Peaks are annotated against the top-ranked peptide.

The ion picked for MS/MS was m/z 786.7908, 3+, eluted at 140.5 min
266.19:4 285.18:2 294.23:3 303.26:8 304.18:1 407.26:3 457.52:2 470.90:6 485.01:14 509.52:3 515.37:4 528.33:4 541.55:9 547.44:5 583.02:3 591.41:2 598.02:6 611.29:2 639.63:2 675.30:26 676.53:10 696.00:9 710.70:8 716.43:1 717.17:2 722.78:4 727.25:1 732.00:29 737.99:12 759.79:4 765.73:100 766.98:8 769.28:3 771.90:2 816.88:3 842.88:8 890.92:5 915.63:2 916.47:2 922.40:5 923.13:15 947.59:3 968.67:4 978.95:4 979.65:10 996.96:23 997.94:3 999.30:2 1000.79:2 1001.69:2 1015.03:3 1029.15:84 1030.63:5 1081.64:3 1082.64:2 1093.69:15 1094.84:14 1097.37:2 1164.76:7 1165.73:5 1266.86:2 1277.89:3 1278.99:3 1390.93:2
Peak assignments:
| m/z | ion |
|---|---|
| 303.26 | y2 +HF |
| 515.37 | y4 +IV |
| 1093.69 | y9 |
| 547.44 | y9++ |
| 1164.76 | y10 +A |
| 583.02 | y10++ |
| 1277.89 | y11 +L |
| 639.63 | y11++ |
| 1390.93 | y12 +L |
| 696.00 | y12++ |
| 842.88 | y15++ +PPV |
| 457.52 | b2 +(tmt)-QV |
| 528.33 | b3 +A |
| 968.67 | b7 |
| 485.01 | b7++ |
| 1081.64 | b8 +L |
| 541.55 | b8++ |
| 598.02 | b9++ +L |
| 732.00 | b18+++ |
| 285.18 | y2-H2O |
| 1082.64 | b8 isotope |
| 1165.73 | y10 isotope |
| 1278.99 | y11 isotope |
Assignment: (tmt)-QVAM(ox)PPVLLAPIRPDIVHF
Confidence in the match: 99%
PTMs: a TMT 6/10/11-plex tag on the N-terminus and oxidation on M4
Chemical formula: C108[13C]4H181N26[15N]O26S
Calculated monoisotopic mass: 2357.3496 Da
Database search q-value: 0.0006
Termini: one end was not made by the enzyme
Residues the ladder does not order: Q1-V2, P5-V7, P11-D15, I16-V17

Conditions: The sample material stems from Paratrimastix pyriformis. Recorded for this sample: material: cells; tmt channels: differential centrifugation subcellular fractions (LOPIT). Protein digestion was performed with trypsin. Setup: Orbitrap Fusion, CID. MS2 resolution: low (0.5 m/z tolerance).